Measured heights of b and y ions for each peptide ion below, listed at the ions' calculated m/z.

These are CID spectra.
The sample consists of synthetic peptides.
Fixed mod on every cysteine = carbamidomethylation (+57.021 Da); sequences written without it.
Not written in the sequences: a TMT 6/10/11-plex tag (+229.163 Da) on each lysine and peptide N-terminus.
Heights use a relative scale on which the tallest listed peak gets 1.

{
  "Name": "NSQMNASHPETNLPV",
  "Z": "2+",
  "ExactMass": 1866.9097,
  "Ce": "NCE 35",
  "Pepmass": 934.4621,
  "mzs": [442.266,550.261,559.304,663.309,690.344,713.833,719.343,762.859,769.409,770.854,804.387,827.396,875.424,906.468,962.456,993.500,1099.515,1325.611],
  "intensities": [0.02,0.02,0.02,0.07,0.02,0.03,0.02,0.08,0.10,0.40,0.05,1.00,0.10,0.03,0.07,0.01,0.30,0.02],
  "annotation": ["y4","b8++","b3","b10++","b4","b11++","y13++","y14++","y7","b12++","b5","b13++","b6","y8","b7","y9","b8","b10"]
}

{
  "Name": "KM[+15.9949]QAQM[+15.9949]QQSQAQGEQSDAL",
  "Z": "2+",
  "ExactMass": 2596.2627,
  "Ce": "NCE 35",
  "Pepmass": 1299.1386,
  "mzs": [533.257,587.428,719.321,734.464,776.405,840.434,847.379,862.522,875.953,918.416,933.559,939.982,968.493,1033.014,1046.475,1061.618,1097.043,1133.507,1140.559,1198.073,1208.653,1233.591,1261.566,1336.712,1389.624,1464.770,1536.659,1551.802,1679.861,1735.755,1750.898,1878.957],
  "intensities": [0.02,0.15,0.02,0.02,0.05,0.06,0.07,0.11,0.20,0.09,0.09,0.31,0.12,0.37,0.06,0.15,0.26,0.33,0.10,1.00,0.10,0.51,0.11,0.11,0.02,0.11,0.02,0.09,0.11,0.01,0.16,0.05],
  "annotation": ["y5","b1","y7","b2","b9++","b10++","y8","b3","b11++","y9","b4","b12++","b13++","b14++","y10","b5","b15++","y11","b16++","b17++","b6","b18++","y12","b7","y13","b8","y14","b9","b10","y16","b11","b12"]
}

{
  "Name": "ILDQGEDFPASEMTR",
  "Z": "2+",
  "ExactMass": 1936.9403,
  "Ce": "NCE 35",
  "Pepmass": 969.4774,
  "mzs": [343.254,407.207,456.338,536.250,571.365,623.282,694.319,699.424,756.445,791.372,798.354,885.488,938.440,1000.515,1053.467,1147.583,1182.510,1239.531,1315.673,1367.590,1482.617,1531.748,1595.701,1763.836],
  "intensities": [0.09,0.04,0.07,0.01,0.50,0.03,0.02,0.08,0.05,0.18,0.01,0.09,1.00,0.62,0.08,0.16,0.02,0.10,0.03,0.21,0.08,0.04,0.10,0.02],
  "annotation": ["b1","y3","b2","y4","b3","y5","y6","b4","b5","y7","y14++","b6","y8","b7","y9","b8","y10","y11","b10","y12","y13","b12","y14","b14"]
}

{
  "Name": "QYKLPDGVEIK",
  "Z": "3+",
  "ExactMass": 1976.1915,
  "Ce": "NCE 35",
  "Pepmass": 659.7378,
  "mzs": [358.229,376.276,439.779,489.360,493.790,496.321,521.292,544.847,602.361,618.402,630.871,680.405,717.471,728.961,744.927,774.492,801.469,810.492,889.519,986.572,991.634,1088.687,1099.656,1203.714],
  "intensities": [0.04,0.08,0.14,0.10,0.02,0.31,0.02,0.01,1.00,0.09,0.07,0.07,0.02,0.03,0.10,0.54,0.03,0.11,0.02,0.13,0.02,0.02,0.01,0.01],
  "annotation": ["b1","y1","b3++","y2","y7++","b4++","b2","b5++","b6++","y3","b7++","b8++","y4","y9++","b9++","y5","b10++","y10++","y6","y7","b4","b5","y8","b6"]
}

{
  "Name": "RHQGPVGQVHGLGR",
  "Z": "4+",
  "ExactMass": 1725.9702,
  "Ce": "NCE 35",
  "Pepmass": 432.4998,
  "mzs": [173.116,175.119,201.627,213.463,232.140,236.808,262.169,270.156,275.156,302.182,319.690,321.189,326.198,340.530,345.224,354.709,359.537,363.875,383.720,386.271,396.898,402.246,403.235,412.230,442.584,447.909,452.769,461.764,481.280,499.286,510.291,518.293,523.330,538.802,539.305,545.309,594.844,602.831,638.373,663.373,691.884,708.410,823.453],
  "intensities": [0.01,0.07,0.03,0.01,0.04,0.02,0.04,0.42,0.02,0.06,0.04,0.02,0.02,0.04,0.10,0.12,0.03,0.04,0.07,0.08,0.14,1.00,0.22,0.83,0.12,0.08,0.16,0.19,0.20,0.08,0.08,0.11,0.09,0.05,0.40,0.84,0.66,0.02,0.05,0.02,0.01,0.02,0.01],
  "annotation": ["y3++","y1","y4++","y6+++","y2","b4+++","b2++","y5++","y8+++","b6+++","y6++","b7+++","b3++","y10+++","y3","b4++","y11+++","b8+++","y7++","b1","b9+++","y4","b5++","y8++","b10+++","y13+++","b6++","y9++","b7++","b12+++","y10++","b13+++","b2","y11++","y5","b8++","b9++","y12++","y6","b10++","b11++","b4","y8"]
}

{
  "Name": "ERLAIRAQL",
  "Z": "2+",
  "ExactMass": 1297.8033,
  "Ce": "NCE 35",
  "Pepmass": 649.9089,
  "mzs": [331.198,350.221,359.213,392.756,406.763,470.806,484.814,487.299,515.314,520.332,584.362,600.383,628.398,671.420,699.435,784.504,812.519,940.605],
  "intensities": [0.03,0.01,0.09,0.02,0.02,0.19,0.12,0.03,0.12,0.08,1.00,0.08,0.27,0.08,0.03,0.19,0.05,0.06],
  "annotation": ["y3","b4++","b1","y7++","b5++","y8++","b6++","y4","b2","b7++","b8++","y5","b3","y6","b4","y7","b5","y8"]
}

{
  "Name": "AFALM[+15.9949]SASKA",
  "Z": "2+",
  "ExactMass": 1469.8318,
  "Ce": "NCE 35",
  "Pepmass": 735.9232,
  "mzs": [301.207,420.228,447.313,448.276,476.770,519.313,534.345,585.823,605.382,632.397,691.399,692.414,779.432,839.449,866.464,937.501,952.534,1023.571,1024.533,1170.639],
  "intensities": [0.22,0.15,0.13,0.28,0.02,0.42,0.26,0.04,0.31,0.49,1.00,0.44,0.12,0.19,0.07,0.10,0.17,0.19,0.13,0.15],
  "annotation": ["b1","y6++","y2","b2","y7++","b3","y3","y9++","y4","b4","b9++","y5","b5","y6","b6","b7","y7","y8","b8","y9"]
}

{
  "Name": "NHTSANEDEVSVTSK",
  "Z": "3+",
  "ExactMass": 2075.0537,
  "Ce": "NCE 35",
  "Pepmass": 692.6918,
  "mzs": [376.276,463.308,492.241,549.754,564.355,582.320,614.276,663.424,669.352,707.326,747.878,750.456,756.860,798.402,807.384,849.524,850.900,1227.544],
  "intensities": [0.20,0.29,0.04,0.12,0.61,0.02,0.37,0.61,0.04,0.16,1.00,0.31,0.14,0.18,0.35,0.06,0.06,0.02],
  "annotation": ["y1","y2","b7++","b8++","y3","b3","b9++","y4","b4","b11++","y12++","y5","b12++","y13++","b13++","y6","b14++","b9"]
}

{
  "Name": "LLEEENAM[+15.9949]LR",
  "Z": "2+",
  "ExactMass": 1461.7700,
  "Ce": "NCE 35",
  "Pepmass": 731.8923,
  "mzs": [288.203,343.254,375.184,435.238,456.338,506.276,585.381,620.318,714.424,749.361,843.466,878.404,957.509,1007.446,1028.546,1120.530,1175.582,1288.666],
  "intensities": [0.09,0.97,0.01,0.05,0.59,0.13,0.98,0.60,1.00,0.38,0.95,0.52,0.32,0.53,0.50,0.86,0.31,0.27],
  "annotation": ["y2","b1","y6++","y3","b2","y4","b3","y5","b4","y6","b5","y7","b6","y8","b7","y9","b8","b9"]
}

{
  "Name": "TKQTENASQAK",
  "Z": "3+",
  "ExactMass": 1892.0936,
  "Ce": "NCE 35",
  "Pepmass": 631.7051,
  "mzs": [331.218,344.742,376.276,408.771,424.245,447.313,459.295,488.767,523.816,539.291,575.371,580.837,603.320,616.356,659.872,662.403,688.476,723.901,733.441,759.420,781.949,816.534,847.484,976.526,1046.625,1077.574,1160.668],
  "intensities": [0.05,0.03,0.19,0.09,0.02,0.22,0.10,0.29,0.41,0.02,0.29,1.00,0.10,0.81,0.31,0.34,0.02,0.26,0.17,0.17,0.03,0.03,0.16,0.03,0.05,0.03,0.02],
  "annotation": ["b1","b2++","y1","b3++","y6++","y2","b4++","y7++","b5++","y8++","y3","b6++","y9++","b7++","b8++","y4","b2","b9++","y5","b10++","y10++","b3","y6","y7","b5","y8","b6"]
}